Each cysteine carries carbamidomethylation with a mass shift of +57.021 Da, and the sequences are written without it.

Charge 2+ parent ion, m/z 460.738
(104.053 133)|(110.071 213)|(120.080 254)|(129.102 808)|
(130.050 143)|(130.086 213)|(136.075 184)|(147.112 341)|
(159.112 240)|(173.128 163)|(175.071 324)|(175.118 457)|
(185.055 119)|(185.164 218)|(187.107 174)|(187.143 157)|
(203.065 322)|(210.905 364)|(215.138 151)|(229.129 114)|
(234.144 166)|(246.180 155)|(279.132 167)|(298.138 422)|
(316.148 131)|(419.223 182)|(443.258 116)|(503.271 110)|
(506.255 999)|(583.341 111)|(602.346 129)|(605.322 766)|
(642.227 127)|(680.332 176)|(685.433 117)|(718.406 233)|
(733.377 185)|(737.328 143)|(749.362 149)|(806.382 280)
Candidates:
1. DSLVSANSK - high, 99%
Mods: none
Bonds covered: 6 of 8
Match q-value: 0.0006
From protein: Major antigen-like (LOC116302482, A0A6P8ILJ0)
Peak identities:
(104.053 133) unknown|(110.071 213) unknown|(120.080 254) unknown|(129.102 808) y1-H2O+|
(130.050 143) unknown|(130.086 213) y1-NH3+|(136.075 184) unknown|(147.112 341) y1+|
(159.112 240) internal-VS-CO|(173.128 163) unknown|(175.071 324) a2+|(175.118 457) unknown|
(185.055 119) b2-H2O+|(185.164 218) unknown|(187.107 174) internal-VS|(187.143 157) unknown|
(203.065 322) b2+|(210.905 364) unknown|(215.138 151) unknown|(229.129 114) unknown|
(234.144 166) y2+|(246.180 155) unknown|(279.132 167) unknown|(298.138 422) b3-H2O+|
(316.148 131) b3+|(419.223 182) y4+|(443.258 116) unknown|(503.271 110) unknown|
(506.255 999) y5+|(583.341 111) unknown|(602.346 129) unknown|(605.322 766) y6+|
(642.227 127) unknown|(680.332 176) unknown|(685.433 117) unknown|(718.406 233) y7+|
(733.377 185) unknown|(737.328 143) unknown|(749.362 149) unknown|(806.382 280) unknown

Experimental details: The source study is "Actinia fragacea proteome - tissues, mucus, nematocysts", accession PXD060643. Organism(s): Actinia fragacea. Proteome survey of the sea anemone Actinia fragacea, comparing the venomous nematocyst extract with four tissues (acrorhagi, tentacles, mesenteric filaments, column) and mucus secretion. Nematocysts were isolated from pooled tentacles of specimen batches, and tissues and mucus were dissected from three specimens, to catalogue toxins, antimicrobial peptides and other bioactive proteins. Recorded for this sample: extract: SDT buffer protein extract, trypsin digest. Proteolytic enzyme: trypsin. Which instrument? Q Exactive HF.